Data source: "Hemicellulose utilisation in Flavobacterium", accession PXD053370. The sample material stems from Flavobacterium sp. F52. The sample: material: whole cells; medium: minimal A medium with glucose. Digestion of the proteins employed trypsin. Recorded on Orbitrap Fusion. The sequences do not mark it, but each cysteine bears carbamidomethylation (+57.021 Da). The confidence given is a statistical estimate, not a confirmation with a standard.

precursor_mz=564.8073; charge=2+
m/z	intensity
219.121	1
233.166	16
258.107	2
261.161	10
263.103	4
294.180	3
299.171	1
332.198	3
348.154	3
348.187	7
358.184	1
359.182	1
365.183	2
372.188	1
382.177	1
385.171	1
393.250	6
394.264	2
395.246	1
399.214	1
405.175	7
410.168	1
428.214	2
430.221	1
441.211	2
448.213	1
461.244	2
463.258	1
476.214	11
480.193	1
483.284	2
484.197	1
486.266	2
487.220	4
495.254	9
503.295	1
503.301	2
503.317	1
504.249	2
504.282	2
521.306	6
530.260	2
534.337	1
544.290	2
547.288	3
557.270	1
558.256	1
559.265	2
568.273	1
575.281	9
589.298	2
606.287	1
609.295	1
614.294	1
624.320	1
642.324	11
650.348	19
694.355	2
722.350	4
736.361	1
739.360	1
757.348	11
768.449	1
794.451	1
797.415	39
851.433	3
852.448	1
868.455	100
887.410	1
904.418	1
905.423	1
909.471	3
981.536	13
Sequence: FLAFEQVFK
Confidence in the match: confident, 99%
Mods: none
Molecular formula: C57H81N11O13
Calculated mass: 1127.6015 Da
Explained intensity: 66%
Residues the ladder does not order: F8-K9
Matched peaks: y2 294.180; y3 393.250; y4 521.306; y5 650.348; y6 797.415; y6++ 399.214; y7 868.455; y8 981.536; b2 261.161; b3 332.198; b6 736.361; y4-H2O 503.295; y4-NH3 504.282; y7-NH3 851.433; a2 233.166; EQ internal 258.107; AFE internal 348.154; FEQ internal 405.175; AFEQ internal 476.214